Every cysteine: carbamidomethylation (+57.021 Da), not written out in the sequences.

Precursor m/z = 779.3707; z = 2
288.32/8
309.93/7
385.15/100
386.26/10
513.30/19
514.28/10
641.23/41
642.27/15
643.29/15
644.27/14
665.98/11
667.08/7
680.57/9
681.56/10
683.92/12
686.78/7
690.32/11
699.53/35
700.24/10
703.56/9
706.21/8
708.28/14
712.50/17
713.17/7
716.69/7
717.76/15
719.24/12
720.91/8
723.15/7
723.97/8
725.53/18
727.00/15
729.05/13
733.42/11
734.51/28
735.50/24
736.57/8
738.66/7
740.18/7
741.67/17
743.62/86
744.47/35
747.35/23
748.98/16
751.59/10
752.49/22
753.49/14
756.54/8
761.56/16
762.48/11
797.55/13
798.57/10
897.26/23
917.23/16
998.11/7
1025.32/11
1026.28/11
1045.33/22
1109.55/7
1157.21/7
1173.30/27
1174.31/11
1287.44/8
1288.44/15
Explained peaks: [(385.15, "y3"), (386.26, "y3 iso1"), (513.30, "y4 or y8++"), (641.23, "y5"), (642.27, "y5 iso1"), (708.28, "y11++"), (743.62, "y12++"), (897.26, "y7"), (917.23, "b8"), (1025.32, "y8"), (1045.33, "b9"), (1173.30, "b10"), (1174.31, "b10 iso1"), (1287.44, "y10")]
Suggested sequence: AAQDM[Oxidation]QQQQQPLR
Estimated probability: 99%
Modified residues: oxidation on M5; Molecular formula: C62H104N22O23S; Monoisotopic mass: 1556.7365 Da; Precursor error: -6.2 ppm; Explained intensity: 39%; Bonds covered: 8 of 12; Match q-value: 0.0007; Organism: Pseudomonas putida; Stretches of unproven order: D4-M5, P11-R13

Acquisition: The sample material stems from Pseudomonas putida KT2440. Recorded for this sample: strain: KT2440; material: PHA granules; medium: M63 nitrogen-limited minimal medium with 15 mM sodium octanoate; time: 24 hours; extract: glycerol gradient granule isolation. The digestion used trypsin. Mass spectrometer LTQ Orbitrap Velos, fragmentation CID. Low-resolution MS/MS; allow 0.5 m/z on fragment masses.